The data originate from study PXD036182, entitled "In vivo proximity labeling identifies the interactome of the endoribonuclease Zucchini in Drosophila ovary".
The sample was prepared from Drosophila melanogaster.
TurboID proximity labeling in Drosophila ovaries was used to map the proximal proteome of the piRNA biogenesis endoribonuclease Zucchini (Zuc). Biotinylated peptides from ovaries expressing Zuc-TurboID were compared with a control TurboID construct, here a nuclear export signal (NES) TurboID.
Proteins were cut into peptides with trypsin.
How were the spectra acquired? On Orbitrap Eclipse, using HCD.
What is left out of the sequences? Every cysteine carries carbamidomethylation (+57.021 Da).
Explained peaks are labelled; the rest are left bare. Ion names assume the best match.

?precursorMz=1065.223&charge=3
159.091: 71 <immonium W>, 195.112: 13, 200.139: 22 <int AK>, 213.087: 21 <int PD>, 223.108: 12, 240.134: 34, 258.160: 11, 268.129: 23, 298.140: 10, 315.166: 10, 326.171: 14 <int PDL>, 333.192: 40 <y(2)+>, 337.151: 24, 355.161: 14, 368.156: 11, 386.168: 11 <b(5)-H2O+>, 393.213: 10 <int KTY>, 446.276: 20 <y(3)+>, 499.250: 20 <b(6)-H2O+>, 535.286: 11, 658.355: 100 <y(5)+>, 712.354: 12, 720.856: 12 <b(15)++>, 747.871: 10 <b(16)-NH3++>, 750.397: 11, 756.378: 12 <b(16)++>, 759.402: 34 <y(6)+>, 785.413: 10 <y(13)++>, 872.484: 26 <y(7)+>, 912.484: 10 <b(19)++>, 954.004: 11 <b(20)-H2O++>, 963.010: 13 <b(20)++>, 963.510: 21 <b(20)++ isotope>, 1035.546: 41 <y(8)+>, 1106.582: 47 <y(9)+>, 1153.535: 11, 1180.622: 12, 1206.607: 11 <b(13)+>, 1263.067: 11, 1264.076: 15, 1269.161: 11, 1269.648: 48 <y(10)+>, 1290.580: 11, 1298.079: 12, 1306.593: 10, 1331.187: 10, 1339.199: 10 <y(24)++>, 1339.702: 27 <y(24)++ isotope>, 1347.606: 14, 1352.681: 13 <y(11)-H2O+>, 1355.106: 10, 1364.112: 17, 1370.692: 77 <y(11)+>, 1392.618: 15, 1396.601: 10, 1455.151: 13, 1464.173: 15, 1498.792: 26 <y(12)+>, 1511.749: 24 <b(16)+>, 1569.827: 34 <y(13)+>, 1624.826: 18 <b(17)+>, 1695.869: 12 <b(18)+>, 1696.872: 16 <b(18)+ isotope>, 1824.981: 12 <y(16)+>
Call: GSTGTLGNFAKATYAAIAKTYAYLTPDLWK (secure)
PTMs: none
Elemental formula: C149H225N35O43
Monoisotopic mass: 3192.6496 Da
Share of listed intensity explained: 69%
Bonds covered: 16 of 29
Precursor neutral mass: 3192.647 Da
Order not shown by the fragments: G1-L6, G7-T13, P26-D27, W29-K30